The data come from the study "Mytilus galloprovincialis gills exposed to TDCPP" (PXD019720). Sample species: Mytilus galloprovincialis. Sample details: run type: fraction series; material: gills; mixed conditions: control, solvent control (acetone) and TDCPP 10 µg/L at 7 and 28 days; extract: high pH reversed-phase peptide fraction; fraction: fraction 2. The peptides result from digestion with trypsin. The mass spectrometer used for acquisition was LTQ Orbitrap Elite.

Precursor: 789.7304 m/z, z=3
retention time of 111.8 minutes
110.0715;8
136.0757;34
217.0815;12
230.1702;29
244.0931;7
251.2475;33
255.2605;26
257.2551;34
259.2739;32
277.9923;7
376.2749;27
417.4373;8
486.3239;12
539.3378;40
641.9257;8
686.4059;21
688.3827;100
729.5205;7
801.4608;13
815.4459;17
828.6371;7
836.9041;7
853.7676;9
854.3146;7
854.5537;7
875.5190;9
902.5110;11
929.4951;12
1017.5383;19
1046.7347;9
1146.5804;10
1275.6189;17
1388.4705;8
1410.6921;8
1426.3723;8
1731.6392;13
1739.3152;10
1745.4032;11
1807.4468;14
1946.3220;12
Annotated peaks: {"b4": 688.3827, "y2": 539.3378, "immonium Y": 136.0757, "cleaved tag": 230.1702, "y1": 376.2749, "y3": 686.4059, "b7": 1017.5383, "y4": 815.4459, "b9": 1275.6189, "b5": 801.4608, "internal TD": 217.0815, "y5": 929.4951, "b2": 486.3239, "b6": 902.5110, "b8": 1146.5804, "internal NE": 244.0931}
Proposed peptide: K[TMT6plex]QSDITDEEYNEFYK[TMT6plex] (confidence 0.98)
Elemental formula: C100[13C]8H161N21[15N]2O36 | Calculated mass: 2366.1684 Da | Share of listed intensity explained: 56% | Backbone bonds with an ion: 12 of 14 | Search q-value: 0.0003 | Protein match: Heat shock protein 90kDa beta (MGAL_10B072105, A0A8B6BR27) | Protein positions: 356-370 | Protein's organism: Mytilus galloprovincialis | Measured neutral mass: 2366.169 Da | Order not fixed by the main ion series: K1-Q2, S3-D4